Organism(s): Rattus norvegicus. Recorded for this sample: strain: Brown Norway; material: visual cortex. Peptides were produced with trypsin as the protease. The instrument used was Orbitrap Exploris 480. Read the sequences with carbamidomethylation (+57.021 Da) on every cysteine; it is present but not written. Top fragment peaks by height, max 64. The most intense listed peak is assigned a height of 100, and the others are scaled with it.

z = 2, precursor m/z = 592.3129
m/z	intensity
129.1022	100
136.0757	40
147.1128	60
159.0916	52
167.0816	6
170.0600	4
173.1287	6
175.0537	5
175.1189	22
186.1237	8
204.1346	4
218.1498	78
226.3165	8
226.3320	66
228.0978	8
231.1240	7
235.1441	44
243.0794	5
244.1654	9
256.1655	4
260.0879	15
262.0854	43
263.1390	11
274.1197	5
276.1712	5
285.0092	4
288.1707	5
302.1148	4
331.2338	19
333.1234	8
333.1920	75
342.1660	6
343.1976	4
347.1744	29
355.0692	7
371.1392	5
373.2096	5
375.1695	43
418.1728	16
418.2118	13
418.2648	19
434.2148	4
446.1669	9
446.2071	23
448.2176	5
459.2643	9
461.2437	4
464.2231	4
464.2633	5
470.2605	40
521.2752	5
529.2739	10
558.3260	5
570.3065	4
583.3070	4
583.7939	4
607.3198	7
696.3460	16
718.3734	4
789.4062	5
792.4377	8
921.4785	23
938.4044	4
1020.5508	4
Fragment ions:
129.1022 → y1-H2O
136.0757 → immonium Y
147.1128 → y1
235.1441 → a2
263.1390 → b2
373.2096 → y3
461.2437 → y8(2+)
470.2605 → y4
583.3070 → parent-H2O(2+)
583.7939 → parent-NH3(2+)
607.3198 → y5
696.3460 → b6-H2O
792.4377 → y7
921.4785 → y8
1020.5508 → y9
Best hit: YVEGKHPPEK [0.90]
Modifications: none | Elemental formula: C54H82N14O16 | Monoisotopic mass: 1182.6033 Da | Precursor mass error: +6.7 ppm | Explained intensity: 34% | Backbone bonds with an ion: 7 of 9 | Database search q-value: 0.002